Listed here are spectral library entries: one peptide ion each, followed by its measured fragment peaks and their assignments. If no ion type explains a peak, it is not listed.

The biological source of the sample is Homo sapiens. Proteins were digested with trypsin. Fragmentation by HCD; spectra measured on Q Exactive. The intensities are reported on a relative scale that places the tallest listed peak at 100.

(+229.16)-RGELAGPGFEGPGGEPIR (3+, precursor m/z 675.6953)
120.081 57 immonium F
155.082 32 internal GP
175.119 56 y(1)
212.103 21 internal GPG
230.171 41 cleaved tag
286.672 24 b(3)^2
341.146 15 internal EGPG
343.214 13 b(4)^2
363.201 25 y(7)^2
368.230 36 y(3)-17
378.733 13 b(5)^2
385.256 65 y(3)
407.244 35 b(6)^2
455.770 24 b(7)^2
484.281 56 b(8)^2
555.310 15 b(3)-17
557.816 21 b(9)^2
558.317 27 b(9)^2 13C
571.321 19 y(5)
622.337 18 b(10)^2
628.343 53 y(6)
650.848 16 b(11)^2
651.349 24 b(11)^2 13C
668.395 17 b(4)-17
685.421 12 b(4)
725.396 49 y(7)
728.463 14 a(5)
739.432 22 b(5)-17
756.459 19 b(5)
782.417 100 y(8)
785.486 14 a(6)
796.454 24 b(6)-17
813.481 44 b(6)
893.448 13 y(9)-18
911.460 33 y(9)
939.560 11 a(8)
967.554 24 b(8)
1058.527 11 y(10)
1059.531 11 y(10) 13C
1115.547 18 y(11)
1116.552 24 y(11) 13C
Reliability: very high

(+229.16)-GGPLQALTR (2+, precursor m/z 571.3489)
101.071 14 immonium Q
112.087 8 immonium R-17
158.092 18 y(1)-17
175.119 100 y(1)
230.170 91 cleaved tag
259.140 24 y(2)-17
276.167 9 y(2)
287.192 14 b(1)
339.203 8 internal PLQ
344.214 27 b(2)
372.225 7 y(3)-17
441.267 7 b(3)
460.288 11 y(4)
526.357 15 a(4)
554.351 55 b(4)
562.344 16 p-18^2
588.347 8 y(5)
654.416 13 a(5)
682.411 60 b(5)
725.453 11 a(6)
753.448 64 b(6)
798.485 14 y(7)
838.538 7 a(7)
855.508 14 y(8)
866.532 22 b(7)
Reliability: very high

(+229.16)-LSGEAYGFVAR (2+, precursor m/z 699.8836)
112.087 5 immonium R-17
120.081 42 immonium F
136.076 30 immonium Y
158.092 17 y(1)-17
175.119 69 y(1)
205.097 4 internal GF
229.130 21 y(2)-17
230.170 100 cleaved tag
246.156 18 y(2)
274.104 5 internal SGE
304.166 5 internal GFV
315.260 31 a(1)
328.198 6 y(3)-17
343.255 30 b(1)
345.141 7 internal SGEA
345.225 6 y(3)
368.161 7 internal YGF
430.287 13 b(2)
487.309 7 b(3)
492.293 4 y(4)
549.315 10 y(5)
588.357 9 a(4)
616.352 34 b(4)
659.394 6 a(5)
687.389 50 b(5)
690.879 10 p-18^2
712.379 8 y(6)
783.416 34 y(7)
822.459 7 a(6)
850.453 20 b(6)
907.474 81 b(7)
912.460 5 y(8)
969.481 18 y(9)
1026.548 21 a(8)
1038.503 4 y(10)-18
1054.542 42 b(8)
1056.513 58 y(10)
1153.613 8 b(9)
Reliability: very high

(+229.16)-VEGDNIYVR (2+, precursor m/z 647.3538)
112.087 3 immonium R-17
136.076 43 immonium Y
158.092 13 y(1)-17
175.119 74 y(1)
200.140 4 internal NI-28
228.135 5 internal NI
230.170 59 cleaved tag
235.144 13 internal YV-28
257.161 13 y(2)-17
263.139 8 internal YV
274.188 10 y(2)
301.244 21 a(1)
329.239 18 b(1)
391.198 5 internal NIY
400.183 4 internal GDNI
416.141 5 internal EGDN
420.225 17 y(3)-17
430.288 4 a(2)
437.251 8 y(3)
458.282 15 b(2)
515.304 6 b(3)
550.335 6 y(4)
630.331 56 b(4)
638.350 5 p-18^2
664.379 72 y(5)
716.379 8 a(5)
744.374 100 b(5)
779.407 3 y(6)
829.463 22 a(6)
836.427 26 y(7)
857.458 58 b(6)
947.460 3 y(8)-18
965.470 31 y(8)
992.526 6 a(7)
1020.522 27 b(7)
1119.588 4 b(8)
Reliability: very high

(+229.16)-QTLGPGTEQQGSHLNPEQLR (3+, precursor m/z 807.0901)
101.071 9 immonium Q
110.071 44 immonium H
155.081 10 internal GP
158.092 9 y(1)-17
175.119 32 y(1)
212.103 9 internal NP
223.156 9 internal HL-28
225.099 8 internal SH
227.103 6 internal PE
230.170 28 cleaved tag
251.150 9 internal HL
282.120 9 internal GSH
288.204 6 y(2)
330.234 9 a(1)
355.161 14 internal PEQ
358.229 26 b(1)
399.236 6 y(3)-17
416.262 26 y(3)
431.282 6 a(2)
459.277 41 b(2)
503.775 7 y(8)^2
544.367 11 a(3)
545.307 6 y(4)
554.350 8 b(3)-18
572.362 58 b(3)
625.331 13 y(5)-17
629.384 100 b(4)
642.358 91 y(5)
739.375 15 y(6)-17
756.401 81 y(6)
775.892 10 b(13)^2
783.458 26 b(6)
856.510 12 a(7)
866.495 9 b(7)-18
869.485 70 y(7)
884.505 24 b(7)
889.457 13 b(15)^2
985.552 8 a(8)
995.537 6 b(8)-18
1006.545 29 y(8)
1013.549 30 b(8)
1093.576 16 y(9)
1141.608 14 b(9)
1150.597 51 y(10)
1261.629 12 y(11)-17
1269.660 9 b(10)
1278.654 20 y(11)
1326.687 7 b(11)
1385.728 6 a(12)
1395.708 9 b(12)-18
1406.713 9 y(12)
1413.719 12 b(12)
Reliability: very high